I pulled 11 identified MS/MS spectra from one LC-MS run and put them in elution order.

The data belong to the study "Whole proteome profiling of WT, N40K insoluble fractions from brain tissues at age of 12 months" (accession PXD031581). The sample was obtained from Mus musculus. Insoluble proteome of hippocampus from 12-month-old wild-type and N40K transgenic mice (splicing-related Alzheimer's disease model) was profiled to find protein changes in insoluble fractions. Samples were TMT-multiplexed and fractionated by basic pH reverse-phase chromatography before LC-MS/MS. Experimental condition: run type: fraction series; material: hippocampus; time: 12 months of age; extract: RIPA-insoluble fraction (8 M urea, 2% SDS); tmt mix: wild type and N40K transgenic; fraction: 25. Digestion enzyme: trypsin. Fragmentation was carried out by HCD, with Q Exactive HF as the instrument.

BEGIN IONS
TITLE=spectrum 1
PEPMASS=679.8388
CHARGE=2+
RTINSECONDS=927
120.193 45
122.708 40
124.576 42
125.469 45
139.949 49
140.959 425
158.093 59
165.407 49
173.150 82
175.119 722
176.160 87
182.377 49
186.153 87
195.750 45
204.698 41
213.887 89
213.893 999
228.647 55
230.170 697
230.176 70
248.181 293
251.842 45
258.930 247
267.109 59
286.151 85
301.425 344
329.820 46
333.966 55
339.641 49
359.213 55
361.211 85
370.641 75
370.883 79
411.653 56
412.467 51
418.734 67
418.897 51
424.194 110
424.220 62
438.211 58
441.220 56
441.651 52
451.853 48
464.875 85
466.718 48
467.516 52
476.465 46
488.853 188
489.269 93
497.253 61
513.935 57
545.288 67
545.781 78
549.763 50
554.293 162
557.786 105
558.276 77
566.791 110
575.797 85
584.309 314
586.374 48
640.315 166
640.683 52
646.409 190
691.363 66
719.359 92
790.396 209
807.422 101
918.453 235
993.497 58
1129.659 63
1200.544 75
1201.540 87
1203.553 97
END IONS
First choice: [TMT6plex]-MQTEAQHER [confident]
Matched intensity: 29% | Protein: Serine/threonine-protein kinase TAO3 (Taok3, Q8BYC6) | Residues: 818-826 | Species: Mus musculus | Precursor neutral mass: 1357.663 Da
What each peak is: 175.119 y1, 230.170 tag ion, 918.453 b6, 790.396 b5, 640.315 y5, 424.194 y3-NH3, 489.269 b2, 719.359 b4, 286.151 y2-H2O, 361.211 b1, 691.363 a4, 158.093 y1-NH3, 441.220 y3

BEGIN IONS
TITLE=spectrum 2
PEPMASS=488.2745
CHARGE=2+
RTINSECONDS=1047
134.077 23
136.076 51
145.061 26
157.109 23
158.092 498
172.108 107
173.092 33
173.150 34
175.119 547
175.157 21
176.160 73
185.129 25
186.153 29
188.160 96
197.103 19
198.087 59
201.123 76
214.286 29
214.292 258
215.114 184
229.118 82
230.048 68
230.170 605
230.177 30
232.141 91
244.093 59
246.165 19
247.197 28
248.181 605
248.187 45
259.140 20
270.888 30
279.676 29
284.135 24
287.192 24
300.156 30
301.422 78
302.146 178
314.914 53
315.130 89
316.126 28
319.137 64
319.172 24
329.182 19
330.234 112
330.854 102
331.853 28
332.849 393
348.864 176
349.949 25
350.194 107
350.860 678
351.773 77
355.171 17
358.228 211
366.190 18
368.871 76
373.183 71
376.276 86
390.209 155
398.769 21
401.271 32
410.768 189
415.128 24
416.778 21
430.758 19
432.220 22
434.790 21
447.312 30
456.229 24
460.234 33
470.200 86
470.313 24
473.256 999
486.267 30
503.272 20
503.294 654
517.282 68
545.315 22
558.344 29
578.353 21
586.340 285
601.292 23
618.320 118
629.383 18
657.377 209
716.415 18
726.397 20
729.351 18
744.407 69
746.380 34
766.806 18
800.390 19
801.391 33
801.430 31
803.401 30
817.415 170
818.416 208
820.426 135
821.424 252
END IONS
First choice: [TMT6plex]-QDIASGR [confident]
Matched intensity: 50% | Precursor neutral mass: 974.534 Da
What each peak is: 473.256 b2, 503.294 y5, 230.170 tag ion, 175.119 y1, 158.092 y1-NH3, 586.340 b3, 358.228 b1, 657.377 b4, 215.114 y2-NH3, 302.146 y3-NH3, 390.209 y4, 618.320 y6, 330.234 a1, 232.141 y2, 229.118 int. DI, 201.123 int. DI-CO, 373.183 y4-NH3, 744.407 b5, 801.430 b6, 300.156 int. DIA, 486.267 y5-NH3, 558.344 a3, 145.061 int. SG, 185.129 int. IA, 456.229 b2-NH3, 319.172 y3, 601.292 y6-NH3, 157.109 y1-H2O, 726.397 b5-H2O, 329.182 int. IASG, 629.383 a4, 716.415 a5

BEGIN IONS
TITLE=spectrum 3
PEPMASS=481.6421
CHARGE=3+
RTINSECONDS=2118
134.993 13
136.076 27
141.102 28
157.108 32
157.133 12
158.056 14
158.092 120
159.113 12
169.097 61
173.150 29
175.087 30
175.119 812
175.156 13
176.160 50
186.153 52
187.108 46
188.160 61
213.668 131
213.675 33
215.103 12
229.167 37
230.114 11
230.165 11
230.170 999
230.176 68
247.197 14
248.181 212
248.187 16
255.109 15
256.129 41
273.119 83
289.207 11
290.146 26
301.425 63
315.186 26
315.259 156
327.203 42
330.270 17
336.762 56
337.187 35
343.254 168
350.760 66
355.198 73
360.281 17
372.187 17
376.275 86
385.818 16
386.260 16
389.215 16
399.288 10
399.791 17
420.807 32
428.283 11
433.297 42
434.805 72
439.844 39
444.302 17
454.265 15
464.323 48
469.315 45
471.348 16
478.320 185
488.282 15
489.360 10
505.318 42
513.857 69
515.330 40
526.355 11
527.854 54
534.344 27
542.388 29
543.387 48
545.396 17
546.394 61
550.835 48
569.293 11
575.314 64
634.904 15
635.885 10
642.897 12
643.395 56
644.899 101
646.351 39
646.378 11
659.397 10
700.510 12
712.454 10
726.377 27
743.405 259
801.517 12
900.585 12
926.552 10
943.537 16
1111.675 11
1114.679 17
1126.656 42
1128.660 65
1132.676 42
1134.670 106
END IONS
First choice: [TMT6plex]-IK[TMT6plex]PASVVDR [confident]
Matched intensity: 58% | Protein: Glutamate receptor interacting protein 2 (Grip2, G3XA20) | Residues: 284-292 | Species: Mus musculus | Precursor neutral mass: 1441.904 Da
What each peak is: 230.170 tag ion, 175.119 y1, 743.405 y7, 478.320 b5^2, 343.254 b1, 315.259 a1, 158.092 y1-NH3, 273.119 y2-NH3, 355.198 int. PASV, 434.805 b4^2, 350.760 b2^2, 575.314 y5, 527.854 b6^2, 550.835 y8^2, 469.315 b5-H2O^2, 256.129 int. PAS, 646.351 y6, 157.108 y1-H2O, 726.377 y7-NH3, 290.146 y2, 372.187 y3-NH3, 389.215 y3, 454.265 int. PASVV, 634.904 b8^2, 488.282 y4, 700.510 b2, 526.355 int. K[TMT6plex]PA, 569.293 int. PASVVD, 399.288 b3^2

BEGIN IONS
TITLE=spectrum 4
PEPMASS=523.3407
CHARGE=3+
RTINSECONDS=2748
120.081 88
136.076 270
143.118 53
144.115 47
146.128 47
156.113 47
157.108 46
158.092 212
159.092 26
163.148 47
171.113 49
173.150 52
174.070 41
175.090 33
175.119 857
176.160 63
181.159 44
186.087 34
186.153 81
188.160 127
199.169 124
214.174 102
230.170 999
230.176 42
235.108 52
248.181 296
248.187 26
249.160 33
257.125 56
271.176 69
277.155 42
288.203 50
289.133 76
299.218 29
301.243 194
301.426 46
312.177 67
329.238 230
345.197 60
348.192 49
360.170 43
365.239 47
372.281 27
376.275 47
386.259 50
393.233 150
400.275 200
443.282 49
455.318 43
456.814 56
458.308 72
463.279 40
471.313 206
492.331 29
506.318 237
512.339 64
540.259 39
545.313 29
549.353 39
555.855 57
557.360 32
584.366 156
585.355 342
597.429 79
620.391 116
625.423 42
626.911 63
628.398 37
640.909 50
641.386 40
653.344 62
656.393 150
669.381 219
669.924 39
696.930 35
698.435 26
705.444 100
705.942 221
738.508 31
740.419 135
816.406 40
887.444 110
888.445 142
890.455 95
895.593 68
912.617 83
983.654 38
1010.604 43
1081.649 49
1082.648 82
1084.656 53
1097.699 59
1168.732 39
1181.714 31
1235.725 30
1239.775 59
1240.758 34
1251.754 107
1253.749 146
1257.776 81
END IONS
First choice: [TMT6plex]-VAANAPK[TMT6plex]GILR [confident]
Matched intensity: 49% | Precursor neutral mass: 1567.000 Da
What each peak is: 230.170 tag ion, 175.119 y1, 585.355 b4, 329.238 b1, 158.092 y1-NH3, 471.313 b3, 400.275 b2, 301.243 a1, 584.366 b8^2, 656.393 b5, 620.391 y10^2, 912.617 y6, 458.308 y4, 271.176 y2-NH3, 895.593 y6-NH3, 512.339 int. PK[TMT6plex]G, 1097.699 y8, 1239.775 y10, 555.855 b7^2, 257.125 int. AAN, 456.814 y6^2, 288.203 y2, 640.909 b9^2, 157.108 y1-H2O, 625.423 int. PK[TMT6plex]GI, 549.353 y8^2, 1168.732 y9, 983.654 y7, 628.398 a5, 557.360 a4, 738.508 int. PK[TMT6plex]GIL, 492.331 y7^2, 372.281 a2

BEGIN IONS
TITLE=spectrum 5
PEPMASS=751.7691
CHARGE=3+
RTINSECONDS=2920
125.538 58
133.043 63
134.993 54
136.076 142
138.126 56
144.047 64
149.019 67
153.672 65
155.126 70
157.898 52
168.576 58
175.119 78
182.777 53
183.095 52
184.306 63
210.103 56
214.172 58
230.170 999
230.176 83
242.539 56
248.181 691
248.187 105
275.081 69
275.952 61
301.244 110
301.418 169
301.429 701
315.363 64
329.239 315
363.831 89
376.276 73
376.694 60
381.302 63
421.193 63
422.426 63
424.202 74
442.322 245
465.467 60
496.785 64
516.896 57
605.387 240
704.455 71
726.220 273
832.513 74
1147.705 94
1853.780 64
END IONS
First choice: [TMT6plex]-VIYVQNC[Carbamidomethyl]PETSK[TMT6plex]K[TMT6plex] [confident]
Matched intensity: 39% | Protein: E3 ubiquitin-protein ligase MARCHF8 (Marchf8, Q9DBD2) | Residues: 231-243 | Species: Mus musculus | Precursor neutral mass: 2252.285 Da
What each peak is: 230.170 tag ion, 329.239 b1, 442.322 b2, 605.387 b3, 136.076 imm Y, 301.244 a1, 1147.705 y6, 832.513 b5, 376.276 y1, 704.455 b4, 133.043 imm C(cam)

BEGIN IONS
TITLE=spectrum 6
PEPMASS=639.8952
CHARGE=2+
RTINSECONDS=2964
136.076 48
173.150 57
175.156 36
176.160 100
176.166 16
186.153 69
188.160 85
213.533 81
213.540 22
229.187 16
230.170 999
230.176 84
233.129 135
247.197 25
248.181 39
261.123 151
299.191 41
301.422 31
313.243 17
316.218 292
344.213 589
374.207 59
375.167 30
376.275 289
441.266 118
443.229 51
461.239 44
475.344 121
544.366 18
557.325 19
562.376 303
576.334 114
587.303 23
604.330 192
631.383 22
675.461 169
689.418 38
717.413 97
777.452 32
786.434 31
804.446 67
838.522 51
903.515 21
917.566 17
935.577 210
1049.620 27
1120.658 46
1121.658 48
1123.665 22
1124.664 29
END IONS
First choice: [TMT6plex]-NPYLSVK[TMT6plex] [confident]
Matched intensity: 80% | Protein: Small ribosomal subunit protein mS31 (Mrps31, Q61733) | Residues: 350-356 | Species: Mus musculus | Precursor neutral mass: 1277.776 Da
What each peak is: 230.170 tag ion, 344.213 b1, 562.376 y3, 316.218 a1, 376.275 y1, 935.577 y6, 604.330 b3, 675.461 y4, 261.123 int. PY, 233.129 int. PY-CO, 475.344 y2, 441.266 b2, 576.334 a3, 717.413 b4, 804.446 b5, 374.207 int. PYL, 838.522 y5, 136.076 imm Y, 461.239 int. PYLS, 689.418 a4, 786.434 b5-H2O, 587.303 b3-NH3, 631.383 parent-NH3^2, 903.515 b6, 544.366 y3-H2O, 917.566 y6-H2O

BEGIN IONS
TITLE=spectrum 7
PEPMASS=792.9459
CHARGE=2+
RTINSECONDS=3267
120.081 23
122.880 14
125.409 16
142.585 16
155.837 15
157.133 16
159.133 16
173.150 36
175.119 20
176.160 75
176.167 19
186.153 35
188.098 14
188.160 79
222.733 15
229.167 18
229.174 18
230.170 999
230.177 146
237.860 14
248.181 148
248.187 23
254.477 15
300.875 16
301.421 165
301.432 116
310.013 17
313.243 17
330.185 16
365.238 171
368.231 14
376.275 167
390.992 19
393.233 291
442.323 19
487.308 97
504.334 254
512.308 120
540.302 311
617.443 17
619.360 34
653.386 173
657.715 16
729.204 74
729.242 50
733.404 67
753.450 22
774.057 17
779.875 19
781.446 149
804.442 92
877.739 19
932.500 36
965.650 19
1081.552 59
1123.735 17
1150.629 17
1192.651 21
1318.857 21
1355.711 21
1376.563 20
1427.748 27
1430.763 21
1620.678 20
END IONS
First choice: [TMT6plex]-YFLQANDQK[TMT6plex] [confident]
Matched intensity: 66% | Protein: Pleckstrin homology domain-containing family A member 2 (Plekha2, Q9ERS5) | Residues: 91-99 | Species: Mus musculus | Precursor neutral mass: 1583.877 Da
What each peak is: 230.170 tag ion, 540.302 b2, 393.233 b1, 504.334 y2, 653.386 b3, 365.238 a1, 376.275 y1, 781.446 b4, 512.308 a2, 487.308 y2-NH3, 804.442 y5, 733.404 y4, 1081.552 b7, 932.500 y6, 619.360 y3, 120.081 imm F, 753.450 a4, 1192.651 y8

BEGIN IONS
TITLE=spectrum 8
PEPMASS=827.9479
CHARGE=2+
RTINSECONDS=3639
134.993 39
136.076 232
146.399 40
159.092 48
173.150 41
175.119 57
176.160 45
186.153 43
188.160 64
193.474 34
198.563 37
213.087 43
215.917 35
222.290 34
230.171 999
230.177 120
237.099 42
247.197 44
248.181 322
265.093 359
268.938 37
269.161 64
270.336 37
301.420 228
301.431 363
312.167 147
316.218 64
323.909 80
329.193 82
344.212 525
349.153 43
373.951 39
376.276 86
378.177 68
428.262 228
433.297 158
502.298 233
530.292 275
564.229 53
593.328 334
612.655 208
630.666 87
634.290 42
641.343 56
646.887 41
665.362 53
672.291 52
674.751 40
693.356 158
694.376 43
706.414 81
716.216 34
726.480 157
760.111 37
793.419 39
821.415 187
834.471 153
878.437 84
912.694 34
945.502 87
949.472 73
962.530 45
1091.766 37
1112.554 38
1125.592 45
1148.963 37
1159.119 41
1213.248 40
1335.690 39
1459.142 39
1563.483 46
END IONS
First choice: [TMT6plex]-NWYQGAIC[Carbamidomethyl]GK[TMT6plex] [confident]
Matched intensity: 50% | Protein: Periostin (Postn, Q62009) | Residues: 64-73 | Species: Mus musculus | Precursor neutral mass: 1653.881 Da
What each peak is: 230.171 tag ion, 344.212 b1, 593.328 y3, 530.292 b2, 502.298 a2, 136.076 imm Y, 821.415 b4, 693.356 b3, 433.297 y2, 834.471 y6, 945.502 y7-NH3, 376.276 y1, 878.437 b5, 706.414 y4, 949.472 b6, 316.218 a1, 665.362 a3, 159.092 imm W, 1125.592 y8, 962.530 y7, 349.153 int. YQG, 793.419 a4

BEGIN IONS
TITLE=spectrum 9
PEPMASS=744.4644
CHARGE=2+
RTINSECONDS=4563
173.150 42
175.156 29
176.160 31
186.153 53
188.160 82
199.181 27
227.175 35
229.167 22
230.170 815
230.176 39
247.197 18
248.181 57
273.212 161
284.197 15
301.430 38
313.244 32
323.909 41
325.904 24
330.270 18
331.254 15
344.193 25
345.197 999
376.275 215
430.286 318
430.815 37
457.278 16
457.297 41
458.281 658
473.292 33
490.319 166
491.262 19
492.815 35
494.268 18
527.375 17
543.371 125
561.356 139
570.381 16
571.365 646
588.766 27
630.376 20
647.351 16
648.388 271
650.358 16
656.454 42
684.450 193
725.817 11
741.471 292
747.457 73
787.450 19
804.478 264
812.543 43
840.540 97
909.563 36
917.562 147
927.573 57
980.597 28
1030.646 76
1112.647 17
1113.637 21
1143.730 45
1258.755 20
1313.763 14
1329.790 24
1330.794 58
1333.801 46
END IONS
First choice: [TMT6plex]-DILLGVSANK[TMT6plex] [confident]
Matched intensity: 83% | Protein: DLG associated protein 1 (Dlgap1, Q3UVU8) | Residues: 8-17 | Species: Mus musculus | Precursor neutral mass: 1486.914 Da
What each peak is: 345.197 b1, 230.170 tag ion, 458.281 b2, 571.365 b3, 430.286 a2, 741.471 b5, 648.388 y4, 804.478 y6, 376.275 y1, 684.450 b4, 490.319 y2, 917.562 y7, 561.356 y3, 543.371 a3, 840.540 b6, 1030.646 y8, 747.457 y5, 927.573 b7, 1143.730 y9, 812.543 a6, 656.454 a4, 909.563 b7-H2O, 227.175 int. IL, 473.292 y2-NH3, 980.597 b8-H2O, 199.181 int. IL-CO, 630.376 y4-H2O, 787.450 y6-NH3, 1112.647 b9, 284.197 int. LLG

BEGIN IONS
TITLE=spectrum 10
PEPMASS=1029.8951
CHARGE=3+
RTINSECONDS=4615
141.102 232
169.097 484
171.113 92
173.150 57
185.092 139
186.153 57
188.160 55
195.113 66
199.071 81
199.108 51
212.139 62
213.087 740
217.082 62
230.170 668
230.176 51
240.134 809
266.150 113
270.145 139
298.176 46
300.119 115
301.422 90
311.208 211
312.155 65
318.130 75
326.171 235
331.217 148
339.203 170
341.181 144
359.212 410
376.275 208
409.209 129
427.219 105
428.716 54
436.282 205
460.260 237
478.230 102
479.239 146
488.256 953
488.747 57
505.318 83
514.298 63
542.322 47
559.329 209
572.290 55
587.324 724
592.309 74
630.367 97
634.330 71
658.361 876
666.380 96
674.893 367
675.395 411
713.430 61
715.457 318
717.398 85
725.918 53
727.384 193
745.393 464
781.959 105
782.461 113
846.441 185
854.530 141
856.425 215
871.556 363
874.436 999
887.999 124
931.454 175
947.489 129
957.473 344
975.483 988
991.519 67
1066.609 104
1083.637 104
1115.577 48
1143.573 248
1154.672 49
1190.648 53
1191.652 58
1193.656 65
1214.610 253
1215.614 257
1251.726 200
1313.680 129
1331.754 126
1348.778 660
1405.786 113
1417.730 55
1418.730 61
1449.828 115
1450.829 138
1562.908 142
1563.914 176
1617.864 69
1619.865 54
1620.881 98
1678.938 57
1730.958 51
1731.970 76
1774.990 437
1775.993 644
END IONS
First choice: [TMT6plex]-EEVASETPAAVPDITPPAPDRPIEK[TMT6plex] [confident]
Matched intensity: 89% | Protein: Protein CASC3 (Casc3, Q8K3W3) | Residues: 374-398 | Species: Mus musculus | Precursor neutral mass: 3086.663 Da
What each peak is: 874.436 b6, 975.483 b7, 488.256 b2, 658.361 b4, 240.134 int. PAA, 213.087 int. PD, 587.324 b3, 230.170 tag ion, 1348.778 y10, 1775.993 y14+i, 169.097 int. PA, 745.393 b5, 1774.990 y14, 675.395 y10^2+i, 359.212 b1, 674.893 y10^2, 871.556 y5, 957.473 b7-H2O, 715.457 y4, 1215.614 b10+i, 1214.610 b10, 1143.573 b9, 460.260 a2, 326.171 int. PDI, 141.102 int. PA-CO, 856.425 b6-H2O, 559.329 a3, 376.275 y1, 436.282 y5^2, 1251.726 y9, 727.384 b5-H2O, 846.441 a6, 1563.914 y12+i, 339.203 int. PAAV, 331.217 a1, 341.181 int. TPAA, 1562.908 y12, 854.530 y5-NH3, 270.145 int. TPA, 185.092 int. PD-CO, 1450.829 y11+i, 947.489 a7, 1313.680 b11, 1331.754 y10-NH3, 887.999 y14^2, 1449.828 y11, 300.119 int. SET-H2O, 266.150 int. PPA, 782.461 y12^2+i, 781.959 y12^2, 427.219 int. PDIT, 1066.609 y7-NH3, 1083.637 y7, 478.230 int. PPAPD, 630.367 a4, 666.380 y10-NH3^2, 171.113 int. VA, 717.398 a5, 505.318 y2, 199.071 int. SE-H2O, 318.130 int. SET, 634.330 int. PPAPDR, 195.113 int. PP, 312.155 int. VPD, 217.082 int. SE, 199.108 int. TP, 1154.672 y8, 1115.577 a9, 542.322 y7^2

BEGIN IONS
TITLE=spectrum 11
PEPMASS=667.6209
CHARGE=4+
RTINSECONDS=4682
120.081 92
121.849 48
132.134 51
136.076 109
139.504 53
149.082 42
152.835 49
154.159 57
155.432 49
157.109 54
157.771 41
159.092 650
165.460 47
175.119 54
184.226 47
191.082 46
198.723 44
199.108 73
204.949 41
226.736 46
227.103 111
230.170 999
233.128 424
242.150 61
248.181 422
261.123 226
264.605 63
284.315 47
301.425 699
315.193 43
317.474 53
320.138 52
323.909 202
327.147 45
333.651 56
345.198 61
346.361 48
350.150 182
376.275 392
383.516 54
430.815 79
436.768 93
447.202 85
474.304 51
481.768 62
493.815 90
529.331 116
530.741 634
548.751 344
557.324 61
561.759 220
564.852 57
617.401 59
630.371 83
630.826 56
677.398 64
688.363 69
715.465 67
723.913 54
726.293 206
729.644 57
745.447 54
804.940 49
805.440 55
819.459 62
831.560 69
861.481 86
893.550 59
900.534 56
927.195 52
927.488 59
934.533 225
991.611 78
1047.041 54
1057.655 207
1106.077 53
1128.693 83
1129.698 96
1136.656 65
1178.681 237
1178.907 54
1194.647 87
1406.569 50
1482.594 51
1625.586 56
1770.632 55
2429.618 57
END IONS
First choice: [TMT6plex]-RSTMVGTPYWMAPEVVTRK[TMT6plex] [probable]
Matched intensity: 32% | Precursor neutral mass: 2666.454 Da
What each peak is: 230.170 tag ion, 159.092 imm W, 376.275 y1, 1057.655 y7, 529.331 y7^2, 136.076 imm Y, 1129.698 y8+i, 861.481 b6, 447.202 int. PYW, 630.371 y9^2, 1128.693 y8, 831.560 y5, 688.363 b4-NH3, 715.465 y4-NH3, 481.768 b7^2, 557.324 b3-NH3, 564.852 y8^2, 805.440 y11^2+i, 804.940 y11^2